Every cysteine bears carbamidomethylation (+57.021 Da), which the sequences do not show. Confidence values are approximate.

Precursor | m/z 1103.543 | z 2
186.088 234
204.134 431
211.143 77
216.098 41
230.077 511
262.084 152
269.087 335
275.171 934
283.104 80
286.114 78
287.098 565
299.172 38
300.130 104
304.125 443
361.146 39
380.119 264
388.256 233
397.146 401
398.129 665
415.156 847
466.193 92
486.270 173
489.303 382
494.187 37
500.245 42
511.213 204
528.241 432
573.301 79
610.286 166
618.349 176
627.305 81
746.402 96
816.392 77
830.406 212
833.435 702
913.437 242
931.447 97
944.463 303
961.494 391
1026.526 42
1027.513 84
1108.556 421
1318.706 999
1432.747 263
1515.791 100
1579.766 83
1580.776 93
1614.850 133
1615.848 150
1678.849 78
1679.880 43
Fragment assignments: y2 +GK at 204.134; y3 +A at 275.171; y4 +I at 388.256; y5 +T at 489.303; y6 +E at 618.349; y7 +Q at 746.402; y8 +S at 833.435; y9 +Q at 961.494; y10 +F at 1108.556; y12 +PL at 1318.706; y13 +N at 1432.747; y14 +M[Oxidation] at 1579.766; y15 +V at 1678.849; b2 +DN at 230.077; b3 +G at 287.098; b4 +Q at 415.156; b5 +I at 528.241; b6 +V at 627.305; y9-NH3 at 944.463; y15-CH4SO at 1614.850; b3-H2O at 269.087; b4-H2O at 397.146; b4-NH3 at 398.129; b5-NH3 at 511.213; b6-NH3 at 610.286; a5 at 500.245; internal GQ at 186.088; internal PL at 211.143; internal QS at 216.098; internal M[Oxidation]N at 262.084; internal GQI at 299.172; internal NGQ at 300.130; internal PLFQ at 486.270; internal PLFQS at 573.301; y14 M+1 at 1580.776; y15-CH4SO M+1 at 1615.848
Matches:
- DNGQIVM[Oxidation]NPLFQSQETIAGK	99%
Modified residues: oxidation on M7
Calculated monoisotopic mass: 2205.0736 Da
Protein: Vacuolar protein sorting-associated protein 26A (VPS26A, Q9FJD0)
Measured neutral mass: 2205.071 Da

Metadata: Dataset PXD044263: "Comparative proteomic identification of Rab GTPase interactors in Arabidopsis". Species of origin: Arabidopsis thaliana. Peptides were generated by digestion with trypsin. Mass spectrometer used: Q Exactive.